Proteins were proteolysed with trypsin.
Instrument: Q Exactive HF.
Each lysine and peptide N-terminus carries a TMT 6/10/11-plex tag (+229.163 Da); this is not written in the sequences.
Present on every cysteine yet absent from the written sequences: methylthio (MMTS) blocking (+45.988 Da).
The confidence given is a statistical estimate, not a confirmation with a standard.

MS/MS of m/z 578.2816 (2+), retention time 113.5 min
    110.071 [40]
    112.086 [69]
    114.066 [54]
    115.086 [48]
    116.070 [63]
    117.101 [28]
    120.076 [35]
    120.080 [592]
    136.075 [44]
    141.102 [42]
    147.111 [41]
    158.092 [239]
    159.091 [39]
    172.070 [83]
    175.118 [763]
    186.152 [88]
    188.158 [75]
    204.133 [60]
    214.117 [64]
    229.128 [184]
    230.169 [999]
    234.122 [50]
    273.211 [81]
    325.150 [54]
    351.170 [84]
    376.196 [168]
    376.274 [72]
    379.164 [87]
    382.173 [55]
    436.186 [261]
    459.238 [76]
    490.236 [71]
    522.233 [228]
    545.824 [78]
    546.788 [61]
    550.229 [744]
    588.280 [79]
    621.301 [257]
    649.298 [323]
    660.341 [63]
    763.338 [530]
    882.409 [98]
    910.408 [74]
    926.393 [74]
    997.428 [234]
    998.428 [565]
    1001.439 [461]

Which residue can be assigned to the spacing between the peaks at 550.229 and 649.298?
The difference is 99.069, which corresponds to valine (V), residue mass 99.068.

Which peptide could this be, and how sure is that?
1. CGNVNFAR (99%)

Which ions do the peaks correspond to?
230.169  intact tag
175.118  y1
550.229  b3
120.080  imm(F)
763.338  b5
649.298  b4
436.186  b2
621.301  a4
158.092  y1-NH3
522.233  a3
229.128  y2-NH3
376.196  y3-NH3
882.409  a6
379.164  b1
351.170  a1
172.070  internal-GN
910.408  b6
490.236  y4-NH3
112.086  imm(R-NH3)
214.117  internal-NV

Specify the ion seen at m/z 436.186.
m/z 436.186 is assigned as b2, that is, the first 2 residues (CG), charge 1+.

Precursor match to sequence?
Against the calculated m/z of 578.2837, the error is -3.6 ppm.